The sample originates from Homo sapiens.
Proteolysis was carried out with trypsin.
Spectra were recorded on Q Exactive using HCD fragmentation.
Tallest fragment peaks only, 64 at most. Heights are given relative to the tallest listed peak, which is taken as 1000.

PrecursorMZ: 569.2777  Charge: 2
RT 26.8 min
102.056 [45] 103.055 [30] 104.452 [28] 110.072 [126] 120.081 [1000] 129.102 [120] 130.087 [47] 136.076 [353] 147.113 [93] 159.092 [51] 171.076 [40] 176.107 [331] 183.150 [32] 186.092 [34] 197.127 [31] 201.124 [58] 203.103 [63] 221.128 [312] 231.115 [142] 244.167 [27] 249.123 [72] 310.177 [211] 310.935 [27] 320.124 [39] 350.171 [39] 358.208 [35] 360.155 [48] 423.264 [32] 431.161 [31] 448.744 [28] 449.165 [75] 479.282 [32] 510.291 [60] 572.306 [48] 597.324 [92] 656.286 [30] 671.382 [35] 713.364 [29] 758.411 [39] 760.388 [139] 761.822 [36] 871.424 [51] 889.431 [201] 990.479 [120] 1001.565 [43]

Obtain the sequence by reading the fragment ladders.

The neutral mass calculated from the precursor m/z 569.2777 and charge 2+ is 1136.541 Da.

For the y series, read from the C-terminus and start from water plus a proton (19.018):
y1 147.113: +128.095 = K
y2 310.177: +163.064 = Y
y3 423.264: +113.087 = L/I
y4 510.291: +87.027 = S
y5 597.324: +87.033 = S
y6 760.388: +163.064 = Y
y7 889.431: +129.043 = E
y8 990.479: +101.048 = T
Delta mass, final y ion to intact peptide (MH+): 147.07 = F

The match is FTEYSSLYK (calculated mass 1136.539 Da). Note that the steps do not separate L from I.

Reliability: very strong, 99%
Ions assigned: imm(E) 102.056, imm(F) 120.081, y1-18 129.102, y1-17 130.087, imm(Y) 136.076, y1 147.113, internal-SL 201.124, a2 221.128, b2-18 231.115, b2 249.123, y2 310.177, a3 350.171, b3-18 360.155, y3 423.264, y4 510.291, y5 597.324, y6 760.388, y7-18 871.424, y7 889.431, y8 990.479